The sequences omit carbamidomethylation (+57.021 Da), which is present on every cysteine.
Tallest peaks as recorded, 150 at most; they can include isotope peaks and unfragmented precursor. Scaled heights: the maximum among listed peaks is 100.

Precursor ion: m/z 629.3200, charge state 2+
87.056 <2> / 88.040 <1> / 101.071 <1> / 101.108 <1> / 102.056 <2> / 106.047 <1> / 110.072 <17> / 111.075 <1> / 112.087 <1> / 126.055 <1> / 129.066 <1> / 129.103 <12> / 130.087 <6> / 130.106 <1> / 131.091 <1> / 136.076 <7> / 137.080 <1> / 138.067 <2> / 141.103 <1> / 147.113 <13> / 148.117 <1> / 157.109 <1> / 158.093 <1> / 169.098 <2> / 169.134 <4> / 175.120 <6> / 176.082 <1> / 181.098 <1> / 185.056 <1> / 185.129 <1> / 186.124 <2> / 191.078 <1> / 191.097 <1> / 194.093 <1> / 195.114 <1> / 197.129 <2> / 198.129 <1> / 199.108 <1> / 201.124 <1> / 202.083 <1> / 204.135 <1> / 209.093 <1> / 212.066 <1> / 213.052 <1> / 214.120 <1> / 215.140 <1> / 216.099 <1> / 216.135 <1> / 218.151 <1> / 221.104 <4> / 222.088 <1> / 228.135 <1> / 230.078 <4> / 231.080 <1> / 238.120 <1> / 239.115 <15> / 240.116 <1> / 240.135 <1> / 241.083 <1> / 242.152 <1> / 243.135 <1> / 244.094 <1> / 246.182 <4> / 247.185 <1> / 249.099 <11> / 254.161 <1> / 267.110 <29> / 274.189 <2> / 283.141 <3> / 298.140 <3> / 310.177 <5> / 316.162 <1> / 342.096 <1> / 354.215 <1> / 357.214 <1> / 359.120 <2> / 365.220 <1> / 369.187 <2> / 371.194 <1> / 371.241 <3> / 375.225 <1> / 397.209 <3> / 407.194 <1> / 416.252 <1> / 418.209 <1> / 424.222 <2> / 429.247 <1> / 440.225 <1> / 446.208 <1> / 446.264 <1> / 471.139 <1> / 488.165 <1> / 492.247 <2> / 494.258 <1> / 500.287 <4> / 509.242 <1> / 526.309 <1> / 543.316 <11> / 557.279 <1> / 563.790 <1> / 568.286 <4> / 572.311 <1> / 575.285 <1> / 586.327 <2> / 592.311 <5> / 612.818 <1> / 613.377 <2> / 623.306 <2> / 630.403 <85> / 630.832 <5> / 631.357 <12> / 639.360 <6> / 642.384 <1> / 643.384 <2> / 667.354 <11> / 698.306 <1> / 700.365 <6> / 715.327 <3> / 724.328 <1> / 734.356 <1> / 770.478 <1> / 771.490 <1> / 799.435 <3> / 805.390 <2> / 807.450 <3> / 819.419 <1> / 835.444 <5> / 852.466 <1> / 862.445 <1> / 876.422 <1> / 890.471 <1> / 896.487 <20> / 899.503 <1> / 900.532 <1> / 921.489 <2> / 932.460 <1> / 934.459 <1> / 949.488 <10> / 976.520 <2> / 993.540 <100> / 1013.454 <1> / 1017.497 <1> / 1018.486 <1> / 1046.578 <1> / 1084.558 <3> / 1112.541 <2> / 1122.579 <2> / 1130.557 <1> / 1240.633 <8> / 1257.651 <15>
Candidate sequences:
1. DNEEKVPAEVK, 0.90
Modifications: none
Precursor mass error: +0.5 ppm
Backbone bonds with an ion: 9 of 10
Source protein: Chaperone protein DnaK (dnaK1, A0ABY3Z805)
Protein positions: 523-533
Protein's organism: Streptomyces rimosus
Fragment ions:
mz,ion
87.056,imm N
88.040,a1
101.108,imm K
102.056,imm E
129.103,y1-H2O
130.087,y1-NH3
130.106,y1-H2O isotope
131.091,y1-NH3 isotope
147.113,y1
148.117,y1 isotope
202.083,a2
212.066,b2-H2O
213.052,b2-NH3
230.078,b2
231.080,b2 isotope
246.182,y2
247.185,y2 isotope
342.096,b3-NH3
357.214,y3-H2O
359.120,b3
375.225,y3
446.264,y4
471.139,b4-NH3
488.165,b4
543.316,y5
642.384,y6
698.306,b6-NH3
715.327,b6
770.478,y7

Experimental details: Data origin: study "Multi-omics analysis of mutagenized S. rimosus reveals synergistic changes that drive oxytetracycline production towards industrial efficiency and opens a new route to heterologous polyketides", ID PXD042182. Sample from Streptomyces rimosus subsp. rimosus. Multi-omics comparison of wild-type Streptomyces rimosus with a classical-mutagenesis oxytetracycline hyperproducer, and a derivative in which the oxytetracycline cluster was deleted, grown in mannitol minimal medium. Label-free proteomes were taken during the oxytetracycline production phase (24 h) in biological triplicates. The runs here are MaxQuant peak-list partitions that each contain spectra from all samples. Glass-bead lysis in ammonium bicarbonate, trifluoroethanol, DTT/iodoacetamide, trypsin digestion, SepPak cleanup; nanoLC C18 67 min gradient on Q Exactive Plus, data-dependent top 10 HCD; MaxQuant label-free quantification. Sample details: material: cells. Cleavage enzyme: trypsin. Note that fragments of known charge are reported as if singly charged.